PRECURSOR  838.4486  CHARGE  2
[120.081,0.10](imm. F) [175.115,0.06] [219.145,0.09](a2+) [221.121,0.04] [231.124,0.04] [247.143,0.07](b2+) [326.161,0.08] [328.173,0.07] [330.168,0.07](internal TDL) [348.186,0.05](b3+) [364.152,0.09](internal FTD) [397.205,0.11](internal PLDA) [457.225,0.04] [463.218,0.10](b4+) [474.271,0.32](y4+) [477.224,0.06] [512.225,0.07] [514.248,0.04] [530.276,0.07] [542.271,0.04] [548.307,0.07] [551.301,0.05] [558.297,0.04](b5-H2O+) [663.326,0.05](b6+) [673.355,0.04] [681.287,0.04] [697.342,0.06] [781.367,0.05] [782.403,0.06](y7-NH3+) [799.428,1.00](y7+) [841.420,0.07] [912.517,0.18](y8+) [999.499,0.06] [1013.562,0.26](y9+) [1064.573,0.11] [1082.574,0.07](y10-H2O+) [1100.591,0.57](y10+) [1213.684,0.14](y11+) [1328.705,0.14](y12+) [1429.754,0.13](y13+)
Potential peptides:
1) VFTDLSTIPLDAVER - 0.99
Molecular formula: C75H122N18O25
Matched intensity: 75%
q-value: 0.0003
Observed mass: 1674.883 Da

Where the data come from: Protease used: trypsin. Acquisition was done on TripleTOF 5600.